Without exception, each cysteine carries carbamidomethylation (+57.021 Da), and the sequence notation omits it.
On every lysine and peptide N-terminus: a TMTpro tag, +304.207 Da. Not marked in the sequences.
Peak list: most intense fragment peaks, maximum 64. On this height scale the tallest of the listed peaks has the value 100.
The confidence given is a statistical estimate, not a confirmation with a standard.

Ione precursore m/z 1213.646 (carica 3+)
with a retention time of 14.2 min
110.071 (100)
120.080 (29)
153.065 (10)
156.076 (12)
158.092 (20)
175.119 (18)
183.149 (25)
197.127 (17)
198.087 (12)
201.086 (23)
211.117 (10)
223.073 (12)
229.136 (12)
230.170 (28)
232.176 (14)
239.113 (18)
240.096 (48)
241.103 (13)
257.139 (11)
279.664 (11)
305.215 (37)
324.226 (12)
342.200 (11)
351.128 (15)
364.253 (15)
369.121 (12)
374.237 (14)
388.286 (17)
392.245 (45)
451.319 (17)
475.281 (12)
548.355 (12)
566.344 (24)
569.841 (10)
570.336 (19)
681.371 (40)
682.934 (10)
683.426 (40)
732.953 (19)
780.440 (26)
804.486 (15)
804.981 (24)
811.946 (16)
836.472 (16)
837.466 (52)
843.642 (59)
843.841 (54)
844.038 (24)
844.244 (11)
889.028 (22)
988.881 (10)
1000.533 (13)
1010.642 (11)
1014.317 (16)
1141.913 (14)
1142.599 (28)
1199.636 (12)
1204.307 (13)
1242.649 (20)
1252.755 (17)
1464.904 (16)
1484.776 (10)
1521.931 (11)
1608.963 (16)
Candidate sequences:
  CKLELLVGSPASCMELELYGVDDK (firm, 99%)
Modified residues: only the fixed ones
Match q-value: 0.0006
Protein match: Tubulin-folding cofactor B (TBCB, Q99426)
Residues: 39-62
Species: Homo sapiens
Precursor neutral mass: 3637.916 Da
Ion assignments: 305.22 intact tag, 451.32 y1, 566.34 y2, 570.34 b4++, 681.37 y3, 683.43 b6++, 732.95 b7++, 780.44 y4, 804.98 b9++, 837.47 y5, 889.03 b11++, 1000.53 y6, 1142.60 b15++, 1242.65 y8, 1252.76 b5, 1464.90 b7, 1484.78 y10, 1521.93 b8, 1608.96 b9

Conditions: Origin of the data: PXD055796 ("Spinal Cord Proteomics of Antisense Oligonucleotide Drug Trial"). Source species: Homo sapiens. Sample details: run type: fraction series; material: spinal cord tissue; extract: high-pH reversed-phase peptide fraction; fraction: 06. Enzymatic digestion was performed using trypsin. MS2 spectra: HCD, acquired on Orbitrap Astral.